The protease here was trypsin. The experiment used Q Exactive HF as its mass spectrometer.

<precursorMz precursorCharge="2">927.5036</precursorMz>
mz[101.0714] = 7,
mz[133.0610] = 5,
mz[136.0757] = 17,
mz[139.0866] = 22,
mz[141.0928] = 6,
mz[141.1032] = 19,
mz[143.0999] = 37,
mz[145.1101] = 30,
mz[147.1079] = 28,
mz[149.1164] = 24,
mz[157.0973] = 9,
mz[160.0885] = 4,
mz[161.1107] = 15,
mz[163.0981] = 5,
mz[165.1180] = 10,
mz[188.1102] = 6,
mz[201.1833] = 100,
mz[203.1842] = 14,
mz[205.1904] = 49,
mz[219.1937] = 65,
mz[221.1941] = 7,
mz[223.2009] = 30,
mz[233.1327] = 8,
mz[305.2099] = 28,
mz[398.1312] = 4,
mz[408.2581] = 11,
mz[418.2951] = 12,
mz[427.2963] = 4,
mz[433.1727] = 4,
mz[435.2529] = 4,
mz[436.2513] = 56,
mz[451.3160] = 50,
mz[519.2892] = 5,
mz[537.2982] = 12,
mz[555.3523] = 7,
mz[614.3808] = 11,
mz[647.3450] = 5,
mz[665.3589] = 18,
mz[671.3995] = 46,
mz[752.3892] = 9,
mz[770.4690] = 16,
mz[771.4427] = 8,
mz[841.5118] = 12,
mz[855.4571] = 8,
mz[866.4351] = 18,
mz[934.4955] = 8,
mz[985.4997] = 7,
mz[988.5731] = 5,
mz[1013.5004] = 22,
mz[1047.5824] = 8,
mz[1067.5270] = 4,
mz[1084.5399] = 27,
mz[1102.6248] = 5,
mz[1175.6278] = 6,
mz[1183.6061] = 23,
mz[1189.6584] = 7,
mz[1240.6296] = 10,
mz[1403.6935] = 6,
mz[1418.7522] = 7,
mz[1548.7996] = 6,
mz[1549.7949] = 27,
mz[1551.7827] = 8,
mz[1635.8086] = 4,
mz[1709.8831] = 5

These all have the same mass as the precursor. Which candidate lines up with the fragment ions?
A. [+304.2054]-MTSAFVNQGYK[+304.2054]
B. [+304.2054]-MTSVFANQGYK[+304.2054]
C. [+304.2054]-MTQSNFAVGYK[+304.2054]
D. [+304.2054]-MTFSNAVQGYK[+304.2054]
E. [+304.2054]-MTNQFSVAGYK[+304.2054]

Pick C, [+304.2054]-MTQSNFAVGYK[+304.2054]. The b and y ion matches total 9 for A, 9 for B, 19 for C, 9 for D and 11 for E.

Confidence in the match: 0.99
Assignments: {"451.3160": "y1+", "614.3808": "y2+", "671.3995": "y3+", "770.4690": "y4+", "841.5118": "y5+", "988.5731": "y6+", "1102.6248": "y7+", "1189.6584": "y8+", "1418.7522": "y10+", "436.2513": "b1+", "537.2982": "b2+", "665.3589": "b3+", "752.3892": "b4+", "866.4351": "b5+", "1013.5004": "b6+", "1084.5399": "b7+", "1183.6061": "b8+", "1240.6296": "b9+", "1403.6935": "b10+", "519.2892": "b2-H2O+", "647.3450": "b3-H2O+", "408.2581": "a1+", "985.4997": "a6+", "101.0714": "imm(Q)", "136.0757": "imm(Y)", "305.2099": "cleaved tag"}